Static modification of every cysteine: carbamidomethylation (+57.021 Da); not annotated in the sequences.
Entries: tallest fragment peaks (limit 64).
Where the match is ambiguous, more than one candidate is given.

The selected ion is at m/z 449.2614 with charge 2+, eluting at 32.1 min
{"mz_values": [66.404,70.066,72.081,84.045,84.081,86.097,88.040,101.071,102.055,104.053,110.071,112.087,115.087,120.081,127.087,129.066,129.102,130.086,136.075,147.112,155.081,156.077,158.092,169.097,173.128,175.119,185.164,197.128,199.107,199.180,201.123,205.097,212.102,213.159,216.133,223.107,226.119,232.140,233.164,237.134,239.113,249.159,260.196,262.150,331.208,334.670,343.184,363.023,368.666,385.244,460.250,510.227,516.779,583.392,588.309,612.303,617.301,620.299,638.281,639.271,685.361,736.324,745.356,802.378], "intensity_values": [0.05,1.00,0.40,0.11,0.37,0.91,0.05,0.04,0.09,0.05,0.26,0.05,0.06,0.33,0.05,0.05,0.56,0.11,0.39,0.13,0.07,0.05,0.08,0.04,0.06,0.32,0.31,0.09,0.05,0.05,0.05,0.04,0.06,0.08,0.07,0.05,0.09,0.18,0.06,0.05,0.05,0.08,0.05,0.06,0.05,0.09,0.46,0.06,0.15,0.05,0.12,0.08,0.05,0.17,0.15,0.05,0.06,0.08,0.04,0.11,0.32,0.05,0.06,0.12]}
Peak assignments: y1 (175.119), y3 (331.208), y4 (460.250), y5 (588.309), y6 (685.361), y6(2+) (343.184), b2 (213.159), y1-NH3 (158.092), y6-NH3(2+) (334.670), a2 (185.164), internal VP (197.128), internal PQ (226.119), P immonium (70.066), V immonium (72.081), E-H2O immonium (84.045), L/I immonium (86.097), Q immonium (101.071), E immonium (102.055), R-NH3 immonium (112.087)
Top hit: LVPQEGVR
Confidence: 95%
Formula: C39H68N12O12
Bonds covered: 5 of 7
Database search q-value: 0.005
Protein: FHF complex subunit HOOK-interacting protein 1B (Fhip1b, Q3U2I3)
Residues: 655-662
Taxon: Mus musculus
Order not shown by the fragments: L1-V2, G6-V7

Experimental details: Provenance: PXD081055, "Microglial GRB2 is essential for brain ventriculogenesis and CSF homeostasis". The sample under study is from Mus musculus. Enzymatic digestion was performed using trypsin. Mass spectrometer Q Exactive Plus, fragmentation HCD.